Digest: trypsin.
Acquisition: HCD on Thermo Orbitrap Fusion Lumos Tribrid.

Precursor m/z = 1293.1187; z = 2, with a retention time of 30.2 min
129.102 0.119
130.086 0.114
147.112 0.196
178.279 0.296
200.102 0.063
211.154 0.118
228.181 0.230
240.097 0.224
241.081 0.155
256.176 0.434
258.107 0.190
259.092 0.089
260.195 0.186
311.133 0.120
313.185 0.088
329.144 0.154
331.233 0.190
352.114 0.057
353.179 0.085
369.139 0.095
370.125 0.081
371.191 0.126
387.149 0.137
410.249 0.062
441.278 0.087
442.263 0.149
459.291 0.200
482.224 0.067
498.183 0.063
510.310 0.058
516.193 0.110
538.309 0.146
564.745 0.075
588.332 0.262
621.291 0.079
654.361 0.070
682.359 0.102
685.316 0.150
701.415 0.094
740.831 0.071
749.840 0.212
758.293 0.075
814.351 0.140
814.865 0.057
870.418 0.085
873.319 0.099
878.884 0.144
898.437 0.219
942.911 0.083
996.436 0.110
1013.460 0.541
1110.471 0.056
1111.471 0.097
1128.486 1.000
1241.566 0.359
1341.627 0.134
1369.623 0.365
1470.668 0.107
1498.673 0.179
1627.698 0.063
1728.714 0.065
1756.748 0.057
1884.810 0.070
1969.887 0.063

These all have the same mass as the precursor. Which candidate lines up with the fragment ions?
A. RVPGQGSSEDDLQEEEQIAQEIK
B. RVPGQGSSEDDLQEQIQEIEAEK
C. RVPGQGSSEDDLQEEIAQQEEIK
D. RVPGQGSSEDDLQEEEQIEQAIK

(D)

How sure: 0.99
Ion assignments: {"147.11": "y1", "260.20": "y2", "331.23": "y3", "459.29": "y4", "588.33": "y5", "701.42": "y6", "256.18": "b2", "410.25": "b4", "538.31": "b5", "682.36": "b7", "898.44": "b9", "1013.46": "b10", "1128.49": "b11", "564.75": "b11^2", "1241.57": "b12", "621.29": "b12^2", "1369.62": "b13", "685.32": "b13^2", "1498.67": "b14", "749.84": "b14^2", "1627.70": "b15", "814.35": "b15^2", "1756.75": "b16", "878.88": "b16^2", "1884.81": "b17", "942.91": "b17^2", "129.10": "y1-18", "130.09": "y1-17", "441.28": "y4-18", "442.26": "y4-17", "996.44": "b10-17", "1110.47": "b11-18", "1111.47": "b11-17", "740.83": "b14-18^2", "228.18": "a2", "510.31": "a5", "654.36": "a7", "1341.63": "a13", "1470.67": "a14", "200.10": "int(QA)", "240.10": "int(QE-18)", "241.08": "int(EE-18)", "258.11": "int(QE)", "259.09": "int(EE)", "311.13": "int(EQA-18)", "313.19": "int(QAI)", "329.14": "int(EQA)", "353.18": "int(LQE-18)", "369.14": "int(QEE-18)", "371.19": "int(LQE)", "387.15": "int(QEE)", "516.19": "int(QEEE)"}